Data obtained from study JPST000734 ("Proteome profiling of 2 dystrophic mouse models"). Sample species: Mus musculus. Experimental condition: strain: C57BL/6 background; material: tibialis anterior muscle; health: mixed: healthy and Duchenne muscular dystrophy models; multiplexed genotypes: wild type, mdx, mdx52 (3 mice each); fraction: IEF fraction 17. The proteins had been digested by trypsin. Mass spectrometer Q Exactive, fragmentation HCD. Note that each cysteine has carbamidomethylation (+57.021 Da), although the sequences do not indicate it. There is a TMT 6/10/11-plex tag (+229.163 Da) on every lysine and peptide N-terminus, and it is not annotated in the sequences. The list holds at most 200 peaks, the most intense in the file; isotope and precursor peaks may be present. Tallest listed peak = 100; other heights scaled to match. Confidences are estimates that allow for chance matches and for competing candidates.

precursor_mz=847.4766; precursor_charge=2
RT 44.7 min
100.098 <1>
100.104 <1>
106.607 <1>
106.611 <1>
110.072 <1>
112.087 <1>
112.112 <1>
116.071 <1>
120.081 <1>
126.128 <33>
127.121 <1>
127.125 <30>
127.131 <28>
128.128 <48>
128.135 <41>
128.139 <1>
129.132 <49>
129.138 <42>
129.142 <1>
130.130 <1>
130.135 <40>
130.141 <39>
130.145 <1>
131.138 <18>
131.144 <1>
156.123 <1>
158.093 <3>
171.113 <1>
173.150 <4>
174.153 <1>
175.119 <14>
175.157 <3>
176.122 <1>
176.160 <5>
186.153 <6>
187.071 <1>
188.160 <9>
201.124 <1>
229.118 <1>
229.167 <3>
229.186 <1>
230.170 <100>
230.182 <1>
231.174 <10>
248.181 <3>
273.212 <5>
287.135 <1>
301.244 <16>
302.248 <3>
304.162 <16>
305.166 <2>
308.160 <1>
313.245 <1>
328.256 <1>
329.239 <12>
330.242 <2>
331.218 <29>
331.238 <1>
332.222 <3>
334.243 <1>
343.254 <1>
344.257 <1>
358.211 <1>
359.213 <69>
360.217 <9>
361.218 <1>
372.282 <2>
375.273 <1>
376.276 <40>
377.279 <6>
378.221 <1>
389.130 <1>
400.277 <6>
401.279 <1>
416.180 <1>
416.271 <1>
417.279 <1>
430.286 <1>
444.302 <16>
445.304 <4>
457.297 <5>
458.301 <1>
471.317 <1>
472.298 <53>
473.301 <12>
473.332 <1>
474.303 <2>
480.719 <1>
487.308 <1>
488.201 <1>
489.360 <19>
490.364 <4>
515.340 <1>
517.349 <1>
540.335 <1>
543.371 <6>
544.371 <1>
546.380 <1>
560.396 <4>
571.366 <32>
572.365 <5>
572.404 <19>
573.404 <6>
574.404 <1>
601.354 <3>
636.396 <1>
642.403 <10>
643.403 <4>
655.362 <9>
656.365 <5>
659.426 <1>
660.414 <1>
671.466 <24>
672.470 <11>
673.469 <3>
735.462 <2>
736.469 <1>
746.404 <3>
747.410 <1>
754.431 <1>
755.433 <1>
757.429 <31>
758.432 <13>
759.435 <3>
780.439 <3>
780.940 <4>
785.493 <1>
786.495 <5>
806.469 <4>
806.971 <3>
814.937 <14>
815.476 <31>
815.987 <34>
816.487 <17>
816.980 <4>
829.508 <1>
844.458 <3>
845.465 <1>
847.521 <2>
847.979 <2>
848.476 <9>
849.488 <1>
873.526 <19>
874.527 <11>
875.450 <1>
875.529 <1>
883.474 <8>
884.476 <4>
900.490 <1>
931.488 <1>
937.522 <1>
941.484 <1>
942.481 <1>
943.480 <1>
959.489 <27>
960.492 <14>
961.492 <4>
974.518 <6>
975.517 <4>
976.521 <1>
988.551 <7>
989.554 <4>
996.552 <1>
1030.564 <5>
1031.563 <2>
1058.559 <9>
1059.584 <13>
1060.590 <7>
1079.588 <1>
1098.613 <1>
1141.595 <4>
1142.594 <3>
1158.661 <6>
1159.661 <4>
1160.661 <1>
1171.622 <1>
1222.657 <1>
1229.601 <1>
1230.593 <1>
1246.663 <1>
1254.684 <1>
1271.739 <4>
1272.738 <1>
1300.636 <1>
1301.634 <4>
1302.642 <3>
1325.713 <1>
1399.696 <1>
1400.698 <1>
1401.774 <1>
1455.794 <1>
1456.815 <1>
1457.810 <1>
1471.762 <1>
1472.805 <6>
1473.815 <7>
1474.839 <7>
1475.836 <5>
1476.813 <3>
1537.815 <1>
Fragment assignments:
m/z 376.276: y1 +K
m/z 489.360: y2 +L
m/z 636.396: y3 +M(ox)
m/z 735.462: y4 +V
m/z 937.522: y6 +SD
m/z 1222.657: y9 +VAD
m/z 359.213: b1 +E
m/z 472.298: b2 +I
m/z 571.366: b3 +V
m/z 642.403: b4 +A
m/z 757.429: b5 +D
m/z 844.458: b6 +S
m/z 959.489: b7 +D
m/z 1058.559: b8 +V
m/z 671.466: y4-64
m/z 786.495: y5-64
m/z 873.526: y6-64
m/z 988.551: y7-64
m/z 1059.584: y8-64
m/z 1158.661: y9-64
m/z 1271.739: y10-64
m/z 941.484: b7-18
m/z 1141.595: b9-64
m/z 1254.684: b10-64
m/z 331.218: a1
m/z 444.302: a2
m/z 543.371: a3
m/z 931.488: a7
m/z 1030.564: a8
m/z 815.476: precursor-64^2
m/z 171.113: VA internal
m/z 187.071: AD internal
m/z 389.130: ADSD internal
m/z 230.170: intact tag
m/z 126.128: tag reporter
m/z 127.121: tag reporter
m/z 127.125: tag reporter
m/z 127.131: tag reporter
m/z 128.128: tag reporter
m/z 128.135: tag reporter
m/z 128.139: tag reporter
m/z 129.132: tag reporter
m/z 129.138: tag reporter
m/z 129.142: tag reporter
m/z 130.130: tag reporter
m/z 130.135: tag reporter
m/z 130.141: tag reporter
m/z 130.145: tag reporter
m/z 131.138: tag reporter
m/z 131.144: tag reporter
m/z 231.174: intact tag+i
m/z 332.222: a1+i
m/z 360.217: b1+i
m/z 361.218: b1+2i
m/z 377.279: y1+i
m/z 445.304: a2+i
m/z 473.301: b2+i
m/z 474.303: b2+2i
m/z 490.364: y2+i
m/z 544.371: a3+i
m/z 572.365: b3+i
m/z 643.403: b4+i
m/z 672.470: y4-64+i
m/z 673.469: y4-64+2i
m/z 736.469: y4+i
m/z 758.432: b5+i
m/z 759.435: b5+2i
m/z 845.465: b6+i
m/z 874.527: y6-64+i
m/z 875.529: y6-64+2i
m/z 942.481: b7-18+i
m/z 943.480: b7-18+2i
m/z 960.492: b7+i
m/z 961.492: b7+2i
m/z 989.554: y7-64+i
m/z 1031.563: a8+i
m/z 1060.590: y8-64+i
m/z 1142.594: b9-64+i
m/z 1159.661: y9-64+i
m/z 1160.661: y9-64+2i
m/z 1272.738: y10-64+i
Leading candidate: EIVADSDVM(ox)LK - 99%
Calculated mass: 1692.9374 Da
Error: +0.8 ppm
Intensity explained: 74%
Bond coverage: 10 of 10
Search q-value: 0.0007
Order not shown by the fragments: none
Another precursor seems to contribute: VAGM(ox)DVELTVEER/2 at m/z 846.94, with y1 175.119, y2 304.162, b2 400.277, b3 457.297, y6 746.404, y7 875.450, y8 974.518